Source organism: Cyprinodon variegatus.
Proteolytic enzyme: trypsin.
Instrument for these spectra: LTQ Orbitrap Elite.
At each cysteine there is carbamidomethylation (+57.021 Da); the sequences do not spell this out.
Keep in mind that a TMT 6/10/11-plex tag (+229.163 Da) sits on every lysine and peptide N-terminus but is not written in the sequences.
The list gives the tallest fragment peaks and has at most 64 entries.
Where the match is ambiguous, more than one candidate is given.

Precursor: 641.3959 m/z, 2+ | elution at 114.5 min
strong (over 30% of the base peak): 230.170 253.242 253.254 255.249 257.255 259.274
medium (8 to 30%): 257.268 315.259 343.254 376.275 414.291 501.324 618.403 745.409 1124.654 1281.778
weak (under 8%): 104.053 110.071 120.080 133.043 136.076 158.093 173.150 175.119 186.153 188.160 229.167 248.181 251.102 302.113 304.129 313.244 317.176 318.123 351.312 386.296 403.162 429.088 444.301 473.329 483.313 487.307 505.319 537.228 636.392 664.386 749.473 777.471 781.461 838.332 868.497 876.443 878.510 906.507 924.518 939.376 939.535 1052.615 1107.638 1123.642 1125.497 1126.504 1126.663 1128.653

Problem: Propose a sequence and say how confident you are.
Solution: LASYLEK (0.95)

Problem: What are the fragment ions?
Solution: 376.275 y1, 505.319 y2, 618.403 y3, 781.461 y4, 868.497 y5, 939.535 y6, 343.254 b1, 414.291 b2, 501.324 b3, 664.386 b4, 777.471 b5, 906.507 b6, 487.307 y2-H2O, 483.313 b3-H2O, 315.259 a1, 386.296 a2, 473.329 a3, 636.392 a4, 749.473 a5, 1281.778 p, 136.076 immonium Y, 230.170 cleaved tag

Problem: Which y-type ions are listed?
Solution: y1, y2, y3, y4, y5 and y6.

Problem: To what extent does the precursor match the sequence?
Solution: m/z (calc) = 641.3946; error = +2.1 ppm.

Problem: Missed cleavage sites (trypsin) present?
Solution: Missed sites: 0.

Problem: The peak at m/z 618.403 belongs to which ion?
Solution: m/z 618.403: y3, the last 3 residues (LEK), charge 1+.